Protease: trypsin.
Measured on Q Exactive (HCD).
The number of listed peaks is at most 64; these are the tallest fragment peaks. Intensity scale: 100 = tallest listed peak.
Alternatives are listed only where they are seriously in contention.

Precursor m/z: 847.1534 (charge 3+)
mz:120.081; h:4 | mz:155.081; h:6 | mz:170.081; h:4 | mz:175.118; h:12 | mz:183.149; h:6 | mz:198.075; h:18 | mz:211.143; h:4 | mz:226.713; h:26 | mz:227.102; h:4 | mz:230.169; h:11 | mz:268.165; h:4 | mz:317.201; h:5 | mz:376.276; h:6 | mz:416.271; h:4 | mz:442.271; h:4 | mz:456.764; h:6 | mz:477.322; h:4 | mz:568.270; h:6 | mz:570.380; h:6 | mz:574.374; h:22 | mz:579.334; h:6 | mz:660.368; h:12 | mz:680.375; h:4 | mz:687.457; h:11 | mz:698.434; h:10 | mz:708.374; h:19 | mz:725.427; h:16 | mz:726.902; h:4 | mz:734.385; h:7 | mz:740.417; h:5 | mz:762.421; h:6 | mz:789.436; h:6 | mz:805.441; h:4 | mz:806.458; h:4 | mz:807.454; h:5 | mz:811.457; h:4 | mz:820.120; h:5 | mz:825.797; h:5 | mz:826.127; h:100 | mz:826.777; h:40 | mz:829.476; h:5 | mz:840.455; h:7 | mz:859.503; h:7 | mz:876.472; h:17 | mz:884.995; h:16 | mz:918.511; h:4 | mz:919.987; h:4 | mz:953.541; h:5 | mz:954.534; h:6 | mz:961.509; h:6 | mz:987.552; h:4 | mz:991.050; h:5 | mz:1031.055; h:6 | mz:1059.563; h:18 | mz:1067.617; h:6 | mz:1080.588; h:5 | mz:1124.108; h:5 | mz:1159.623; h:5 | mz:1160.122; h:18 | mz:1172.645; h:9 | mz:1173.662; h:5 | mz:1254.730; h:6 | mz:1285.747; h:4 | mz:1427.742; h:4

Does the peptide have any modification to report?
Modified: yes (a TMT 6/10/11-plex tag on the N-terminus and a TMT 6/10/11-plex tag on K19).

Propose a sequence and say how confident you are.
[TMT6plex]-IVQQMTEIIPGLQGDLPTK[TMT6plex]
ID confidence: very high

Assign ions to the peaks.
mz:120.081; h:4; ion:unassigned | mz:155.081; h:6; ion:unassigned | mz:170.081; h:4; ion:unassigned | mz:175.118; h:12; ion:unassigned | mz:183.149; h:6; ion:unassigned | mz:198.075; h:18; ion:unassigned | mz:211.143; h:4; ion:unassigned | mz:226.713; h:26; ion:unassigned | mz:227.102; h:4; ion:unassigned | mz:230.169; h:11; ion:whole tag | mz:268.165; h:4; ion:internal IPG | mz:317.201; h:5; ion:unassigned | mz:376.276; h:6; ion:y1 | mz:416.271; h:4; ion:unassigned | mz:442.271; h:4; ion:unassigned | mz:456.764; h:6; ion:unassigned | mz:477.322; h:4; ion:y2 | mz:568.270; h:6; ion:internal PGLQGD | mz:570.380; h:6; ion:b3 | mz:574.374; h:22; ion:y3 | mz:579.334; h:6; ion:y9²⁺ | mz:660.368; h:12; ion:unassigned | mz:680.375; h:4; ion:unassigned | mz:687.457; h:11; ion:y4 | mz:698.434; h:10; ion:b4 | mz:708.374; h:19; ion:unassigned | mz:725.427; h:16; ion:unassigned | mz:726.902; h:4; ion:unassigned | mz:734.385; h:7; ion:unassigned | mz:740.417; h:5; ion:unassigned | mz:762.421; h:6; ion:unassigned | mz:789.436; h:6; ion:unassigned | mz:805.441; h:4; ion:unassigned | mz:806.458; h:4; ion:unassigned | mz:807.454; h:5; ion:unassigned | mz:811.457; h:4; ion:b5-H2O | mz:820.120; h:5; ion:unassigned | mz:825.797; h:5; ion:unassigned | mz:826.127; h:100; ion:unassigned | mz:826.777; h:40; ion:unassigned | mz:829.476; h:5; ion:b5 | mz:840.455; h:7; ion:unassigned | mz:859.503; h:7; ion:y6 | mz:876.472; h:17; ion:unassigned | mz:884.995; h:16; ion:unassigned | mz:918.511; h:4; ion:unassigned | mz:919.987; h:4; ion:unassigned | mz:953.541; h:5; ion:unassigned | mz:954.534; h:6; ion:unassigned | mz:961.509; h:6; ion:unassigned | mz:987.552; h:4; ion:y7 | mz:991.050; h:5; ion:unassigned | mz:1031.055; h:6; ion:unassigned | mz:1059.563; h:18; ion:b7 | mz:1067.617; h:6; ion:unassigned | mz:1080.588; h:5; ion:unassigned | mz:1124.108; h:5; ion:unassigned | mz:1159.623; h:5; ion:unassigned | mz:1160.122; h:18; ion:unassigned | mz:1172.645; h:9; ion:b8 | mz:1173.662; h:5; ion:b8 iso1 | mz:1254.730; h:6; ion:y10 | mz:1285.747; h:4; ion:b9 | mz:1427.742; h:4; ion:unassigned

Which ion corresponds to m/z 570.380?
m/z 570.380 is due to b3, that is, the first 3 residues (IVQ), charge 1+.

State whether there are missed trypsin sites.
No, none.

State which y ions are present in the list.
y1, y2, y3, y4, y6, y7, y9 and y10.